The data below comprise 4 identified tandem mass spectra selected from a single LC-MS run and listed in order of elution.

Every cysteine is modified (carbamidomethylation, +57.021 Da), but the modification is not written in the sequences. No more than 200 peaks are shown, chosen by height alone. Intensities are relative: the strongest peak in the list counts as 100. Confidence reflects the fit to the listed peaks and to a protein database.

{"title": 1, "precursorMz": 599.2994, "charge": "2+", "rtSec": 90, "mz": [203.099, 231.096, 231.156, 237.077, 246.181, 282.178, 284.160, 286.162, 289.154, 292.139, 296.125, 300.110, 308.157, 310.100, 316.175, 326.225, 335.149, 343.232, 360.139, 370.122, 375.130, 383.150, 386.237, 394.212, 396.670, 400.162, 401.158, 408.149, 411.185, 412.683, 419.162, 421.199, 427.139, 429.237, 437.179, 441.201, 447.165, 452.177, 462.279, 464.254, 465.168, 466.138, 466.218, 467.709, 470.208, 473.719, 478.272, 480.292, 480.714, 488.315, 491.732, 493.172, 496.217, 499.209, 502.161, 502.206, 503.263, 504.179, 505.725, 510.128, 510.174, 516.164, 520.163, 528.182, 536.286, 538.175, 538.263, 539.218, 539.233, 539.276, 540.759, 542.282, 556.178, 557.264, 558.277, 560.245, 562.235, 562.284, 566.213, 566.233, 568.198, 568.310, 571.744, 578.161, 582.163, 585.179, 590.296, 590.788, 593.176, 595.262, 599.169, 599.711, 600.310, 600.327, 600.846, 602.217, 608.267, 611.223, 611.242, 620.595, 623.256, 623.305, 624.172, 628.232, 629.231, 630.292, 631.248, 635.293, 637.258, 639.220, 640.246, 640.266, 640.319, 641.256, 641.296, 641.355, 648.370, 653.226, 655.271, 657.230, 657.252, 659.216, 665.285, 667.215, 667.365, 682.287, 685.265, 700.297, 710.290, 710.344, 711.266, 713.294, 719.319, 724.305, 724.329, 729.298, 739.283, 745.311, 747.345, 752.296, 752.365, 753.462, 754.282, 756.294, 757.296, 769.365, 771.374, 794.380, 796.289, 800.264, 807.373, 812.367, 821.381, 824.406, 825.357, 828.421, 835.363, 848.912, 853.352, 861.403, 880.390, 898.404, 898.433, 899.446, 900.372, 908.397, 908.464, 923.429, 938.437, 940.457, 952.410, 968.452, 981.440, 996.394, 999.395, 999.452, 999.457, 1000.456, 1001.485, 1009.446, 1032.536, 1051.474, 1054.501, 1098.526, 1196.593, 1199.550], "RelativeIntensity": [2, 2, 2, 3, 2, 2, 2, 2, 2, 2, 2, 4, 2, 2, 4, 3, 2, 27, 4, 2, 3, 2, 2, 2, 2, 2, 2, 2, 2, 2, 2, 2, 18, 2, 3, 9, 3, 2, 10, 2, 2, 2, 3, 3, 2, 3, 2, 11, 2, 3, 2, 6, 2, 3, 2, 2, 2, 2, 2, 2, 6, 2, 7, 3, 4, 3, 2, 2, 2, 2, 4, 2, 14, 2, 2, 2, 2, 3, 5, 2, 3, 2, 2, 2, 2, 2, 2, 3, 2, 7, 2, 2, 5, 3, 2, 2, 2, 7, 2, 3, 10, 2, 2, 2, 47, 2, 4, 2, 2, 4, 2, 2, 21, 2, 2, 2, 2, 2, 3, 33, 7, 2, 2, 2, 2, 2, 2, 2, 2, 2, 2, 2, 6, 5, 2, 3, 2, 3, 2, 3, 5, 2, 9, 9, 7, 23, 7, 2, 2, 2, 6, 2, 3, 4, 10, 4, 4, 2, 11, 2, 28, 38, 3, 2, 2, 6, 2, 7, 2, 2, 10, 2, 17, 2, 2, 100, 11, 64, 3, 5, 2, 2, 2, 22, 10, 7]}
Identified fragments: 246.181 (y2+) | 343.232 (y3+) | 480.292 (y4+) | 640.319 (y5+) | 769.365 (y6+) | 898.404 (y7+) | 999.457 (y8+) | 1098.526 (y9+) | 429.237 (b4+) | 558.277 (b5+) | 952.410 (b8+) | 1051.474 (b9+) | 462.279 (y4-H2O+) | 623.305 (y5-NH3+) | 880.390 (y7-H2O+) | 441.201 (y7-NH3++) | 981.440 (y8-H2O+) | 540.759 (y9-H2O++) | 282.178 (b3-H2O+) | 700.297 (b6-H2O+) | 467.709 (b8-H2O++) | 590.296 (precursor-H2O++) | 590.788 (precursor-NH3++) | 360.139 (internal TEE) | 427.139 (internal ECH) | 556.178 (internal EECH)
Matches:
  VVTEECHPVK (0.99)
Chemical formula: C51H84N14O17S
Matched intensity: 29%
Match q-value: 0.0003
Residues the ladder does not order: none

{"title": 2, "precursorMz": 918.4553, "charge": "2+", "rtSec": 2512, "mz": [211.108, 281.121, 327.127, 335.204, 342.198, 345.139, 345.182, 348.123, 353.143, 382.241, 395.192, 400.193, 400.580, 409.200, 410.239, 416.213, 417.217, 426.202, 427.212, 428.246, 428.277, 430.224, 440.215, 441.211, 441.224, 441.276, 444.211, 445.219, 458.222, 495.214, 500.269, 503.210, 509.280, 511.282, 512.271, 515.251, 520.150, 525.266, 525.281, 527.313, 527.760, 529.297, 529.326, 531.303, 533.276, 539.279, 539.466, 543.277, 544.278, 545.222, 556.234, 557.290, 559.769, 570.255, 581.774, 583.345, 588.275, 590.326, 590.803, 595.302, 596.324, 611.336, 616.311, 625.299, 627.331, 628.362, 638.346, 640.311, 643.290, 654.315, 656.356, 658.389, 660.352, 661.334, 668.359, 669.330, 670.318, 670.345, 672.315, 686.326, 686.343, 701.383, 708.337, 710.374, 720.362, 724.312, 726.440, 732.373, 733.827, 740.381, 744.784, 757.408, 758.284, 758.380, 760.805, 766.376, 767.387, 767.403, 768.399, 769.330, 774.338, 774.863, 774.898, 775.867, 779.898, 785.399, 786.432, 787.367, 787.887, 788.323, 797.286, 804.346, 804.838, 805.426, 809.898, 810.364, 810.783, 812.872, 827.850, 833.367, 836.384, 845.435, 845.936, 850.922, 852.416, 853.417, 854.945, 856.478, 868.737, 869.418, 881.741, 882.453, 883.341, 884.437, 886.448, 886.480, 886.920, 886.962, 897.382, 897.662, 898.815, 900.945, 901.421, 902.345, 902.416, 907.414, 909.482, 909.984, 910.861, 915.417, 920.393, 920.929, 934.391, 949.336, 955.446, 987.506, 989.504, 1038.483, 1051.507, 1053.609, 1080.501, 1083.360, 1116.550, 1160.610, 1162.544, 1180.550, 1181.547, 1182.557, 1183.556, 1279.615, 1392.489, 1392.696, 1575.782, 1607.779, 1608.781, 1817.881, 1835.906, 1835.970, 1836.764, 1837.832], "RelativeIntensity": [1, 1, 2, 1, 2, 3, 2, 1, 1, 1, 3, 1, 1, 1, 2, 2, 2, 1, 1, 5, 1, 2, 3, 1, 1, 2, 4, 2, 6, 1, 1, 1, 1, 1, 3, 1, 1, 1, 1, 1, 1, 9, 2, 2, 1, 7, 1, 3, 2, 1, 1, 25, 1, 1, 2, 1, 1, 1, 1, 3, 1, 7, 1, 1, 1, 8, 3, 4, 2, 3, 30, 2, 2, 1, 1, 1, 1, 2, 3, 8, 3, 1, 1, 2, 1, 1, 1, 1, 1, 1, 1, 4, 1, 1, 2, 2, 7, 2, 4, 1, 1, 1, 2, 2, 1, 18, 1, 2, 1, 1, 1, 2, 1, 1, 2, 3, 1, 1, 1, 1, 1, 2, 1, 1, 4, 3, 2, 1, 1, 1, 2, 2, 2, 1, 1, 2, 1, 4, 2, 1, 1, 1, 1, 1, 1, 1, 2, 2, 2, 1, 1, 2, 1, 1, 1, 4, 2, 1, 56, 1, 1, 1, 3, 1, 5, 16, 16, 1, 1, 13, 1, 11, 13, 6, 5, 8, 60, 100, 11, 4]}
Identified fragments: 395.192 (y3+) | 595.302 (y5+) | 766.376 (y7+) | 1051.507 (y10+) | 1180.550 (y11+) | 1279.615 (y12+) | 640.311 (y12++) | 1392.696 (y13+) | 732.373 (y14++) | 1607.779 (y16+) | 444.211 (b5+) | 557.290 (b6+) | 656.356 (b7+) | 785.399 (b8+) | 882.453 (b9+) | 836.384 (y8-NH3+) | 987.506 (y10-CH4SO+) | 1116.550 (y11-CH4SO+) | 1162.544 (y11-H2O+) | 581.774 (y11-H2O++) | 211.108 (b2-H2O+) | 426.202 (b5-H2O+) | 539.279 (b6-H2O+) | 638.346 (b7-H2O+) | 767.387 (b8-H2O+) | 416.213 (a5+) | 529.297 (a6+) | 628.362 (a7+) | 757.408 (a8+) | 886.448 (precursor-CH4SO++) | 1835.906 (precursor+) | 342.198 (internal LVE) | 345.139 (internal EGSA) | 1181.547 (y11+ isotope) | 1182.557 (y11+ 2nd isotope) | 1183.556 (y11+ 3rd isotope) | 1608.781 (y16+ isotope)
Matches:
  VEGSALVEPTSGNSLM(ox)TK (0.99)
Chemical formula: C76H130N20O30S
Matched intensity: 49%
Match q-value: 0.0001
Residues the ladder does not order: V1-E2, G3-S4, T10-S11, G12-N13, S14-L15, M16-K18

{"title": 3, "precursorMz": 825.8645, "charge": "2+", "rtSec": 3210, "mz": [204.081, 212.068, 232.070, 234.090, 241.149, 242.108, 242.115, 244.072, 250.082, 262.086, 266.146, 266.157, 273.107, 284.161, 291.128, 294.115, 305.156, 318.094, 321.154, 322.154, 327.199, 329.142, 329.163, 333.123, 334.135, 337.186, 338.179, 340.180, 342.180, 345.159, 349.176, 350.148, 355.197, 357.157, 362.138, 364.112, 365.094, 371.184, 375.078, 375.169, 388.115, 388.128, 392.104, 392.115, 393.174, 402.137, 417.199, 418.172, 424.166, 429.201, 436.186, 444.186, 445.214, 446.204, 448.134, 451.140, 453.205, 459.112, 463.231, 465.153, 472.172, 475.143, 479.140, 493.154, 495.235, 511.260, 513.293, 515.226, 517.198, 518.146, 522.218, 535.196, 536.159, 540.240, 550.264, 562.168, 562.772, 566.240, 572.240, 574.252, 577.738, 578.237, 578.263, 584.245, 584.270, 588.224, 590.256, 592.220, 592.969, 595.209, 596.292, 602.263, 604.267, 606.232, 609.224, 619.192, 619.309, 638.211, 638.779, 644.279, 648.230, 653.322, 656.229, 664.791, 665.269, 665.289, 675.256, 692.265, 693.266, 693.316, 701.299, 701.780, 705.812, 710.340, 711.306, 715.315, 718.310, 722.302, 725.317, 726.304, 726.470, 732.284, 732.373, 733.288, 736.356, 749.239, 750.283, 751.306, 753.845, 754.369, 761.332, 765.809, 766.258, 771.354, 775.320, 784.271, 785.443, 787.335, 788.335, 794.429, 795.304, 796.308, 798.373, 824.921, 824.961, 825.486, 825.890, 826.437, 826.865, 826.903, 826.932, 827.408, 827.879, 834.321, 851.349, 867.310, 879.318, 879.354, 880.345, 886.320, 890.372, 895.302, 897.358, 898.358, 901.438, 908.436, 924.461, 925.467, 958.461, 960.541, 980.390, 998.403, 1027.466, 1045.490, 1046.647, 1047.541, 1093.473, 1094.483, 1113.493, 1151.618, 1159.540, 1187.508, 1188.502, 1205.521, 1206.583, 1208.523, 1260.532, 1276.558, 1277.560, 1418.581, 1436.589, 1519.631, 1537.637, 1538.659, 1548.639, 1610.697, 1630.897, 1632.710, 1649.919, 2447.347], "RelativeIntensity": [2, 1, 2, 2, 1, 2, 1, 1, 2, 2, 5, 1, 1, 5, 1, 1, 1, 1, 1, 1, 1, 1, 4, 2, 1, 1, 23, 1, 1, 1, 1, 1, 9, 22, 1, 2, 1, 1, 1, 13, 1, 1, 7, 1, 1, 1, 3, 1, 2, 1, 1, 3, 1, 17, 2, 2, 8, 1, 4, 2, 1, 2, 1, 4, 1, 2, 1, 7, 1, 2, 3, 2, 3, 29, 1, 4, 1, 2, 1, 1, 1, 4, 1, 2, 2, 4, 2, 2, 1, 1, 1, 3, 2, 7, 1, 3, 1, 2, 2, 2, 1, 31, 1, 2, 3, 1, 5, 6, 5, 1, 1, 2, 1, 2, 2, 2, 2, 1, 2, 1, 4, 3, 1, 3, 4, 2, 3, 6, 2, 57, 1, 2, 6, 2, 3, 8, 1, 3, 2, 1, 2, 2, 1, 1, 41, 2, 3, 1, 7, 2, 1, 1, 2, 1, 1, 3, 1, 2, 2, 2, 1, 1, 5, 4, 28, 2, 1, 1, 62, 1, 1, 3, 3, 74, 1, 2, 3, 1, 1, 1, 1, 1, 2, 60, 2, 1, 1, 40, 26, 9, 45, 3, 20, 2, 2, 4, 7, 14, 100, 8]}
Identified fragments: 338.179 (y2+) | 453.205 (y3+) | 540.240 (y4+) | 653.322 (y5+) | 754.369 (y6+) | 901.438 (y7+) | 958.461 (y8+) | 1045.490 (y9+) | 1205.521 (y10+) | 1276.558 (y11+) | 638.779 (y11++) | 1436.589 (y12+) | 1537.637 (y13+) | 375.169 (b3+) | 446.204 (b4+) | 606.232 (b5+) | 750.283 (b7+) | 897.358 (b8+) | 998.403 (b9+) | 321.154 (y2-NH3+) | 436.186 (y3-NH3+) | 736.356 (y6-H2O+) | 1187.508 (y10-H2O+) | 1188.502 (y10-NH3+) | 1418.581 (y12-H2O+) | 1519.631 (y13-H2O+) | 357.157 (b3-H2O+) | 588.224 (b5-H2O+) | 675.256 (b6-H2O+) | 732.284 (b7-H2O+) | 879.354 (b8-H2O+) | 980.390 (b9-H2O+) | 1093.473 (b10-H2O+) | 578.237 (a5+) | 234.090 (internal TC-CO) | 244.072 (internal TC-H2O) | 262.086 (internal TC) | 333.123 (internal TCA) | 392.104 (internal CAC) | 393.174 (internal SGFT) | 417.199 (internal TLSD) | 493.154 (internal TCAC) | 733.288 (b7-H2O+ isotope) | 898.358 (b8+ isotope) | 1094.483 (b10-H2O+ isotope) | 1277.560 (y11+ isotope)
Matches:
  LTCACSGFTLSDYR (0.99)
Chemical formula: C69H107N19O24S2
Matched intensity: 59%
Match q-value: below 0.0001
Residues the ladder does not order: Y13-R14

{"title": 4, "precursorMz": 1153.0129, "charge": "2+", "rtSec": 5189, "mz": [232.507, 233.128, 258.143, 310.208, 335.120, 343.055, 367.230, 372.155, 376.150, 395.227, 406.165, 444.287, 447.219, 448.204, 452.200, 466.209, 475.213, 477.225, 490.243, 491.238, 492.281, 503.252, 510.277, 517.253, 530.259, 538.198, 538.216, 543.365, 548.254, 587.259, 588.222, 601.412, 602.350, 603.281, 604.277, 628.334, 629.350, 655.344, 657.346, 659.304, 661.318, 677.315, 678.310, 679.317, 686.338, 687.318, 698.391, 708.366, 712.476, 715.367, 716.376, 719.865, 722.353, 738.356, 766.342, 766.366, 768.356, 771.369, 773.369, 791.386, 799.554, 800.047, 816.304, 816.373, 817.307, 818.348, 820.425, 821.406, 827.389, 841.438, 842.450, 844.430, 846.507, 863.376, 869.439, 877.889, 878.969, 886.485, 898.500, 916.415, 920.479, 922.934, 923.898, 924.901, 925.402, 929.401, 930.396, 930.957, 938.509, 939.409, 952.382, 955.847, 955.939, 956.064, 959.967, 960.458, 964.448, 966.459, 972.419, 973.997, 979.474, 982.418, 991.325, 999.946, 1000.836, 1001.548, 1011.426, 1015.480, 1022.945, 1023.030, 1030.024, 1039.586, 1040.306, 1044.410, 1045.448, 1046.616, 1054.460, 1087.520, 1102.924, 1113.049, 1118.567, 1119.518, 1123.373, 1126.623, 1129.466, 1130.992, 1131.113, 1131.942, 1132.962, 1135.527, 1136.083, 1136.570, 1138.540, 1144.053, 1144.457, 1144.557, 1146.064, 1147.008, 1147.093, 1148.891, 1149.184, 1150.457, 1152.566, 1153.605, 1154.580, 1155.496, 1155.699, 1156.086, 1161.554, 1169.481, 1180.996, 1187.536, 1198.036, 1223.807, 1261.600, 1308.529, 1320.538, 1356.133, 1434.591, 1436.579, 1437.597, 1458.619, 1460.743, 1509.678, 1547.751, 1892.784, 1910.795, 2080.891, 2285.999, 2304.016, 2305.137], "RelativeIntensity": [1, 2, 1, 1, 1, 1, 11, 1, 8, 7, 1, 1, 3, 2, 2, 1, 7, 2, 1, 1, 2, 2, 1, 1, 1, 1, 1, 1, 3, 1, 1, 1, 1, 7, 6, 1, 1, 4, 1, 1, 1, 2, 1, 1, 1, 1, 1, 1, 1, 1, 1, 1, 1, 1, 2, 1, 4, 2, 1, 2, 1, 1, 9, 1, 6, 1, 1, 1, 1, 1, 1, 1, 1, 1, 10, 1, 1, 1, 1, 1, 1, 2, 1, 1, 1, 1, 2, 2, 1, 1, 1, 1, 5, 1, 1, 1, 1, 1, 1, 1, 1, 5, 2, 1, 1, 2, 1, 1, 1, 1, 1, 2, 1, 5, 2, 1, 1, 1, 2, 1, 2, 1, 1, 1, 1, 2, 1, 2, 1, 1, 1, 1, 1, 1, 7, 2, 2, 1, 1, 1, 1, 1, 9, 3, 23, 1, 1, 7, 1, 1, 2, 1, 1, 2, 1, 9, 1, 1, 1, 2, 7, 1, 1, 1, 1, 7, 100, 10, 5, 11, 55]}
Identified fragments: 538.216 (y4+) | 816.304 (y6+) | 929.401 (y7+) | 1044.410 (y8+) | 1308.529 (y10+) | 1436.579 (y11+) | 1910.795 (y15+) | 2080.891 (y17+) | 395.227 (b4+) | 492.281 (b5+) | 655.344 (b6+) | 869.439 (b8+) | 1261.600 (b11+) | 1892.784 (y15-H2O+) | 979.474 (b9-H2O+) | 367.230 (a4+) | 841.438 (a8+) | 376.150 (internal PYD) | 766.342 (internal PYDVQY) | 817.307 (y6+ isotope)
Matches:
  (pyro)-QIGIPYDVQYTDIDYM(ox)EDK (0.99)
Chemical formula: C103H149N21O37S
Matched intensity: 37%
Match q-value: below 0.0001
Residues the ladder does not order: Q1-I2, G3-I4, D7-V8, Y10-T11, D14-Y15, M16-K19

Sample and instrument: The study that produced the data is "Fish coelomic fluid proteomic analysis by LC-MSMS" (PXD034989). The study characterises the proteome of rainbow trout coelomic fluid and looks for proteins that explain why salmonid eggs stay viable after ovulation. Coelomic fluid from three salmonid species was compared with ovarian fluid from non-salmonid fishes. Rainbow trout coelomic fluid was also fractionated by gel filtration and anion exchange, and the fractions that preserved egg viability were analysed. The proteins had been digested by trypsin. Spectra from timsTOF Pro.